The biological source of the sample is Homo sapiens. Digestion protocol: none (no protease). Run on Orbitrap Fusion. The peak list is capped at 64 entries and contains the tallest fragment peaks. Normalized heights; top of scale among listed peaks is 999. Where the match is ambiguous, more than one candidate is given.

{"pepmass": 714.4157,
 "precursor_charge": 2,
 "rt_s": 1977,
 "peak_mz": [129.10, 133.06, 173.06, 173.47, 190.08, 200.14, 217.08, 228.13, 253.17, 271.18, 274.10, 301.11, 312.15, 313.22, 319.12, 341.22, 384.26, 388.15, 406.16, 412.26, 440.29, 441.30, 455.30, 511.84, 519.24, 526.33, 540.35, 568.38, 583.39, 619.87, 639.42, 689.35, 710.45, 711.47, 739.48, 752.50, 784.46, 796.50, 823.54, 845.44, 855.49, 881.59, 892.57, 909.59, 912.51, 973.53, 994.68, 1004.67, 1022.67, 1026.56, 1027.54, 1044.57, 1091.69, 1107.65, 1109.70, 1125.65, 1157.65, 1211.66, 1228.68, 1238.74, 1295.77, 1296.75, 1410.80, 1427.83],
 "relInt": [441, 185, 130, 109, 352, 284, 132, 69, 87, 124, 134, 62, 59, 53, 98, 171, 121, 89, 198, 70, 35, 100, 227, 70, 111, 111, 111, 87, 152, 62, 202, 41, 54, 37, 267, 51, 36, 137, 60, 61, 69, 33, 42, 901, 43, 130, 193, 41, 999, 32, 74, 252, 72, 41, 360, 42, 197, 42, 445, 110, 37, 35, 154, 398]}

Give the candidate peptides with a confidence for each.
AKAIAKGVGIISEGN
How sure: very strong

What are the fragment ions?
{"133.06": "y1", "190.08": "y2", "319.12": "y3", "406.16": "y4", "519.24": "y5", "689.35": "y7", "845.44": "y9", "973.53": "y10", "1044.57": "y11", "1157.65": "y12", "1228.68": "y13", "200.14": "b2", "271.18": "b3", "384.26": "b4", "455.30": "b5", "583.39": "b6", "739.48": "b8", "796.50": "b9", "909.59": "b10", "1022.67": "b11", "511.84": "b11++", "1109.70": "b12", "1238.74": "b13", "619.87": "b13++", "1295.77": "b14", "173.06": "y2-NH3", "301.11": "y3-H2O", "388.15": "y4-H2O", "1026.56": "y11-H2O", "1027.54": "y11-NH3", "1211.66": "y13-NH3", "253.17": "b3-H2O", "892.57": "b10-NH3", "1004.67": "b11-H2O", "1091.69": "b12-H2O", "881.59": "a10", "994.68": "a11", "1427.83": "precursor", "217.08": "SE internal", "274.10": "SEG internal", "313.22": "KAI internal"}

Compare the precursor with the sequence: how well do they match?
m/z (calc) = 714.4145; error = +1.7 ppm.

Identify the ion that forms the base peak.
For m/z 1022.67, the assignment is b11: the first 11 residues (AKAIAKGVGII), charge 1+.

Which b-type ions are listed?
b2, b3, b4, b5, b6, b8, b9, b10, b11, b12, b13 and b14.